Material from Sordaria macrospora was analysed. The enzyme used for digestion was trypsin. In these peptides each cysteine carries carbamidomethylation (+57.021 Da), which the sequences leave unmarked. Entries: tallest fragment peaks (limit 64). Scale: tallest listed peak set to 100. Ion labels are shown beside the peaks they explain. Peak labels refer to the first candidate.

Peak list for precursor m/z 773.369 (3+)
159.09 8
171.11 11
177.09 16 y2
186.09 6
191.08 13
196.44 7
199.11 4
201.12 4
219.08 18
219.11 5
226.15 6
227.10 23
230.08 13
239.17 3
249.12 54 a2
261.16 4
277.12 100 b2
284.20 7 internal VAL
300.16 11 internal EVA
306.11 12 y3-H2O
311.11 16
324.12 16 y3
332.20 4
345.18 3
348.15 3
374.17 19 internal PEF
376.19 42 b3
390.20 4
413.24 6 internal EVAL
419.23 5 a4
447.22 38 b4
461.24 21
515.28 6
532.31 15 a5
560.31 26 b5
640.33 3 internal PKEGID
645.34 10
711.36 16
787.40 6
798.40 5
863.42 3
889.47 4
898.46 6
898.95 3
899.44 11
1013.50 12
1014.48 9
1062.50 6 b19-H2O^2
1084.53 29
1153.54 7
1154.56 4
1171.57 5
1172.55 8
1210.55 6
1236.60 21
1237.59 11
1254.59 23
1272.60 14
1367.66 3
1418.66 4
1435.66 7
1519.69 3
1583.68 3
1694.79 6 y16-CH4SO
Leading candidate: FEVALPEFPKEGIDASTYM(ox)AS [90%]
Modifications: oxidation on M19
Matched intensity: 48%
Bond coverage: 6 of 20
Protein: ATP-dependent RNA helicase SUB2 (SMACR_05233, A0A8S8ZT97)
Location: 414-434
Protein's organism: Sordaria macrospora
Order taken from the database: F1-E2, P6-Y18, A20-S21